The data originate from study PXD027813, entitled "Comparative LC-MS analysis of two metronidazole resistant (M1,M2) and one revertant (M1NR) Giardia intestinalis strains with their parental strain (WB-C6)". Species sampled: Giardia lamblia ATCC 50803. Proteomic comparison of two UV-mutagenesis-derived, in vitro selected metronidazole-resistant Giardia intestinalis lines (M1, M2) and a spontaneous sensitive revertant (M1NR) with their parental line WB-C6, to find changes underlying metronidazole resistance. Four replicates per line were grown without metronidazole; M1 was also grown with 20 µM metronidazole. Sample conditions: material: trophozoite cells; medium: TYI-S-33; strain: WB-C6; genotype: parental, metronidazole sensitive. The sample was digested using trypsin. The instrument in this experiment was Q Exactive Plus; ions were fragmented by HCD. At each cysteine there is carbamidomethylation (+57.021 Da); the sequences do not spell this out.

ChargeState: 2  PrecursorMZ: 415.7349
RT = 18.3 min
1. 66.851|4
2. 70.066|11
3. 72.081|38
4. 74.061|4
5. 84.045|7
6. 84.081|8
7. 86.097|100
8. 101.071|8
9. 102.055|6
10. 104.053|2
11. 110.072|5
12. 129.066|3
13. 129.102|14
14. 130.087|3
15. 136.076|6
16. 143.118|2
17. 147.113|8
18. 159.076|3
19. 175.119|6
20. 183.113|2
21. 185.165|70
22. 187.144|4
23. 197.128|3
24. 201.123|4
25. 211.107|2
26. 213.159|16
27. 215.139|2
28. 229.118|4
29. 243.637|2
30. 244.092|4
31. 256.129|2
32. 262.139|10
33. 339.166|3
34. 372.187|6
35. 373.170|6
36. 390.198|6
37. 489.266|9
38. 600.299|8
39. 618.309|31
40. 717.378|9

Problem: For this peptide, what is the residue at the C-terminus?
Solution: Lysine, i.e. K.

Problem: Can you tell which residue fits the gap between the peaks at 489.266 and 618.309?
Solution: A difference of 129.043 is observed; it matches glutamate (E), residue mass 129.043.

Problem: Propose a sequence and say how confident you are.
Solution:
  LVEVQDK	near certain, 99%

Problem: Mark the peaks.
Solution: V immonium (72.081); E-H2O immonium (84.045); K-NH3 immonium (84.081); L/I immonium (86.097); Q immonium (101.071); E immonium (102.055); y1-H2O (129.102); y1-NH3 (130.087); y1 (147.113); a2 (185.165); int(VE-CO) (201.123); int(VE-H2O) (211.107); b2 (213.159); int(VE) (229.118); int(QD) (244.092); y2 (262.139); y3-H2O (372.187); y3-NH3 (373.170); y3 (390.198); y4 (489.266); y5-H2O (600.299); y5 (618.309); y6 (717.378)